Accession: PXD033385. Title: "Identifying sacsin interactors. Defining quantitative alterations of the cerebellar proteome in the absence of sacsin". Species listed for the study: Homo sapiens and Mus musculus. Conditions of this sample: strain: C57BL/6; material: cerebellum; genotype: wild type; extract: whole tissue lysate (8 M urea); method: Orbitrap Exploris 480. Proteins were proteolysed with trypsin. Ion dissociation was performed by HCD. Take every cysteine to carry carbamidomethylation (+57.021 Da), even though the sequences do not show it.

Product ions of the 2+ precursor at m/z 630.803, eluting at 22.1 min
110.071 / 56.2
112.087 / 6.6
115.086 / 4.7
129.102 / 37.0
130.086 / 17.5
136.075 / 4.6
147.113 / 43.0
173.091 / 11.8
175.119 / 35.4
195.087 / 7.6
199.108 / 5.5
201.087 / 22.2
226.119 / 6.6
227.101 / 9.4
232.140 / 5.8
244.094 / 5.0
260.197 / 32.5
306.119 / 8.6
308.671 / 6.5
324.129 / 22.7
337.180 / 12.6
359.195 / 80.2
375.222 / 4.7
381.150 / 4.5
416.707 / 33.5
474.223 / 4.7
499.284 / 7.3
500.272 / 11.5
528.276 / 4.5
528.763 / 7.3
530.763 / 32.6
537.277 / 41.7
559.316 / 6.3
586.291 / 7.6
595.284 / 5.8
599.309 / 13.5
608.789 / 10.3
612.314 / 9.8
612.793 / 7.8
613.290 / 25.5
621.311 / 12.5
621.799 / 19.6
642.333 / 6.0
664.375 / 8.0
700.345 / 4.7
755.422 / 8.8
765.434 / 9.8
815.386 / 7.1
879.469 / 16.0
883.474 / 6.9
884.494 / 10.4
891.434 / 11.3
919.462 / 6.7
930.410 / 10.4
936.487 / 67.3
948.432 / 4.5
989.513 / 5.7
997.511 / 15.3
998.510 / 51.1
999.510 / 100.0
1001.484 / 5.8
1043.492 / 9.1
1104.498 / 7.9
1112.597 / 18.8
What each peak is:
175.119: y1
232.140: y2
308.671: y5^2+
359.195: y6^2+
416.707: y7^2+
474.223: y8^2+
530.763: y9^2+
595.284: y10^2+
201.087: b2
599.309: y5-NH3
815.386: y7-NH3
930.410: y8-NH3
1043.492: y9-NH3
173.091: a2
621.799: precursor-H2O^2+
112.087: imm(R-NH3)
Interpretation: AELDDTPMRGR (99%)
PTMs: none | Monoisotopic mass: 1259.5928 Da | Matched intensity: 28% | Backbone bonds with an ion: 8 of 10 | Precursor neutral mass: 1259.591 Da | Residues whose order the peaks leave open: P7-R9